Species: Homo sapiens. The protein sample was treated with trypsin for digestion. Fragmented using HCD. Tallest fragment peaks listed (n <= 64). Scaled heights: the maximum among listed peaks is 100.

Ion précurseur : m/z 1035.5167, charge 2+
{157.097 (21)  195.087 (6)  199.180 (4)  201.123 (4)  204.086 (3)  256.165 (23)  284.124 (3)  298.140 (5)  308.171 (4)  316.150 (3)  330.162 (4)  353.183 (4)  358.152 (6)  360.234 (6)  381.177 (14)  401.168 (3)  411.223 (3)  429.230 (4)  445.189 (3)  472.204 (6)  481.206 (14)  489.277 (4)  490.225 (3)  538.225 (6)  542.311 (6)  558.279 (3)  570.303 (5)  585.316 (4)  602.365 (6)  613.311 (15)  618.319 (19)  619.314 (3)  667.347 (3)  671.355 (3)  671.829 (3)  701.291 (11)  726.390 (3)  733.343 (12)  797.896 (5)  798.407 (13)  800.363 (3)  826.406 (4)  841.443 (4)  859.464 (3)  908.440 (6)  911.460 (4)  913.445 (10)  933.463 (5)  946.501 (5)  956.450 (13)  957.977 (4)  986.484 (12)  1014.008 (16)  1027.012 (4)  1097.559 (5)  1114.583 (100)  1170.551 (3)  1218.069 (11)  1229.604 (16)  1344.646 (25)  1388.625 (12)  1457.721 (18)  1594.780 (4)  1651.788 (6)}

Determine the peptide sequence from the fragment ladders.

Precursor record: m/z 1035.5167 | charge 2+ | neutral mass 2069.019 Da.

We read the y series from the C-terminus, starting from water plus a proton (19.018):
y 360.234: +341.216 = a gap (residues unknown)
y 489.277: +129.043 = E
y 602.365: +113.088 = L/I
y 859.464: +257.099 = possibly A + W, or C(+57.02) + P, or E + Q
y 946.501: +87.037 = S
y 1114.583: +168.082 = possibly A + P
y 1229.604: +115.021 = D
y 1344.646: +115.042 = D
y 1457.721: +113.075 = L/I
y 1594.780: +137.059 = H
y 1651.788: +57.008 = G
Subtracting the last y ion from MH+: 418.24 = a gap (residues unknown)

The b-ion series, read from the N-terminus, with a start of 1.007 (one proton):
b 157.097: +156.090 = possibly R, or G + V
b 256.165: +99.068 = V
b 613.311: +357.146 = a gap (residues unknown)
b 726.390: +113.079 = L/I
b 956.450: +230.060 = a gap consistent with D + D

From b 256.165, y 1651.788 and the neutral mass: 163.08 = Y

So far the sequence reads {156.090}VYGHLDD{168.082}S{257.099}LE{341.216}, with masses in place of the unread parts. L stands for leucine or isoleucine, which have the same mass.

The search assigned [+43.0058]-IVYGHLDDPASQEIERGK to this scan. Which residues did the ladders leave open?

The gap of 156.090 is [+43.0058]-I, calculated 156.090.
The gap of 168.082 is PA, calculated 168.090.
The gap of 257.099 is QE, calculated 257.101.
The gap of 341.216 is RGK, calculated 341.218.
The peptide's calculated mass is 2069.018 Da.

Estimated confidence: very high, 99%
Peaks accounted for:
360.234 y3
489.277 y4
602.365 y5
859.464 y7
946.501 y8
1114.583 y10
1229.604 y11
1344.646 y12
1457.721 y13
1594.780 y14
797.896 y14^2
1651.788 y15
826.406 y15^2
157.097 b1
256.165 b2
613.311 b5
726.390 b6
956.450 b8
841.443 y7-18
1097.559 y10-17
585.316 a5
1027.012 prec-17^2
195.087 int. GH
284.124 int. DPA
308.171 int. GHL
358.152 int. YGH
481.206 int. HLDD